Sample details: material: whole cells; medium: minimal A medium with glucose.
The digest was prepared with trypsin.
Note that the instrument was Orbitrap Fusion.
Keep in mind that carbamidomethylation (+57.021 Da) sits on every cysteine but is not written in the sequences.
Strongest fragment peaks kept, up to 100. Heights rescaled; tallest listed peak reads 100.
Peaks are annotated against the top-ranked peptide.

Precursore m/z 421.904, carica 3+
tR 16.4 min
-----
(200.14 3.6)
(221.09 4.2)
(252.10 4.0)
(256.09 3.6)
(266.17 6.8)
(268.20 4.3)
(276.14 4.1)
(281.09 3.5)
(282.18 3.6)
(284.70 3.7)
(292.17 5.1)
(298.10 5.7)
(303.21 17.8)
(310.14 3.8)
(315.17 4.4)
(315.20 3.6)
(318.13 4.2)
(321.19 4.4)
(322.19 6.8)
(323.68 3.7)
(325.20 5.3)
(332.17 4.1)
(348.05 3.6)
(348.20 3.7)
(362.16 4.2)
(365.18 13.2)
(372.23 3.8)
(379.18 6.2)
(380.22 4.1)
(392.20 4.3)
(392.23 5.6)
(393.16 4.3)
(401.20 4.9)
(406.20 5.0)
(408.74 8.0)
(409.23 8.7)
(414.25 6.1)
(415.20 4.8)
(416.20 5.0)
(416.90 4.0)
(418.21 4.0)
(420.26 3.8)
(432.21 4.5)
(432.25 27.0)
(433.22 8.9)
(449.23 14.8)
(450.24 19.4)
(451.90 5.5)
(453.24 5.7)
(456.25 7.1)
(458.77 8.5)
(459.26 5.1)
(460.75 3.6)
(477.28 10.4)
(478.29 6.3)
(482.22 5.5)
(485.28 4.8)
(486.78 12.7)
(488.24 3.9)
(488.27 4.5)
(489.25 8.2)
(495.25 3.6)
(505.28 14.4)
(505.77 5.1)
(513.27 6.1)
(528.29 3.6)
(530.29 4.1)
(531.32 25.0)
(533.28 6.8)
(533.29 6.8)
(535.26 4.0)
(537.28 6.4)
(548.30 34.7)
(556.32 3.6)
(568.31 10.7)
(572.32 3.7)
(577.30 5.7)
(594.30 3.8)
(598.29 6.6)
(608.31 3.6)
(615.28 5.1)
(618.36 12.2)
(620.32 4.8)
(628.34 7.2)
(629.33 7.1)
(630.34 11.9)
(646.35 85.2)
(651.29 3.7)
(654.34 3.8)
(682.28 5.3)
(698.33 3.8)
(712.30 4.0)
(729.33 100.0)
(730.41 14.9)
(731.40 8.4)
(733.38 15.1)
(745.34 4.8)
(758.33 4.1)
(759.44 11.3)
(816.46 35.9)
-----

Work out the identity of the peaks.
266.17 y4(2+), 292.17 b2, 303.21 y2, 315.17 y5-NH3(2+), 321.19 a3, 323.68 y5(2+), 332.17 b3-NH3, 380.22 y6(2+), 408.74 y7(2+), 414.25 y3-H2O, 432.25 y3, 477.28 a5, 486.78 y9(2+), 488.24 b5-NH3, 505.28 b5, 531.32 y4, 568.31 y10(2+), 618.36 b6, 628.34 y5-H2O, 629.33 y5-NH3, 646.35 y5, 733.38 b7, 759.44 y6, 816.46 y7

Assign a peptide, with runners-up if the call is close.
KYGVGIDVEKR
Assignment confidence: secure
Lower-ranked matches: n/a